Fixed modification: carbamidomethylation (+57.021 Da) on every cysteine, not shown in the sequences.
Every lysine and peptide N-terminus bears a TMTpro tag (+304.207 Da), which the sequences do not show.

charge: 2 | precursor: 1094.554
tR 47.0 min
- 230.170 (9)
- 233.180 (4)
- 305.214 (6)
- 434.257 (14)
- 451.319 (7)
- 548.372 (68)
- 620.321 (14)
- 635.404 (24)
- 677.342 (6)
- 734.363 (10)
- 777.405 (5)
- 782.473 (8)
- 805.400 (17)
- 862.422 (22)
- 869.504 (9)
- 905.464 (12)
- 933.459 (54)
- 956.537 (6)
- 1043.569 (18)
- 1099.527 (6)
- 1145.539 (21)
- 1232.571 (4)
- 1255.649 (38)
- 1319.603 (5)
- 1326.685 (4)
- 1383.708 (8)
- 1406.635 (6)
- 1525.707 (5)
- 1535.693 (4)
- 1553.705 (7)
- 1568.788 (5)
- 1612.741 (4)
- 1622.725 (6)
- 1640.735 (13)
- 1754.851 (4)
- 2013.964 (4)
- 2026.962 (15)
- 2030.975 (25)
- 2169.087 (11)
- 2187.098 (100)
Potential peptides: {"EGEGGAGAPDSSSFSPK": "99%"}
PTMs: only the fixed ones; Backbone bonds with an ion: 14 of 16; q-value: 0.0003; Measured neutral mass: 2187.093 Da
Peak identities:
- 230.170 (9) ?
- 233.180 (4) ?
- 305.214 (6) whole tag
- 434.257 (14) b1
- 451.319 (7) y1
- 548.372 (68) y2
- 620.321 (14) b3
- 635.404 (24) y3
- 677.342 (6) b4
- 734.363 (10) b5
- 777.405 (5) a6
- 782.473 (8) y4
- 805.400 (17) b6
- 862.422 (22) b7
- 869.504 (9) y5
- 905.464 (12) a8
- 933.459 (54) b8
- 956.537 (6) y6
- 1043.569 (18) y7
- 1099.527 (6) ?
- 1145.539 (21) b10
- 1232.571 (4) b11
- 1255.649 (38) y9
- 1319.603 (5) b12
- 1326.685 (4) y10
- 1383.708 (8) y11
- 1406.635 (6) b13
- 1525.707 (5) a14
- 1535.693 (4) b14-H2O
- 1553.705 (7) b14
- 1568.788 (5) y14
- 1612.741 (4) a15
- 1622.725 (6) b15-H2O
- 1640.735 (13) b15
- 1754.851 (4) y16
- 2013.964 (4) ?
- 2026.962 (15) ?
- 2030.975 (25) ?
- 2169.087 (11) ?
- 2187.098 (100) ?

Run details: The sample derives from Rattus norvegicus. The sample: material: hippocampus; time: young adult (8 weeks old at start); tmt mix: ethanol gavage and water gavage rats; fraction: 15. Enzyme: trypsin. Data were collected on Q Exactive HF.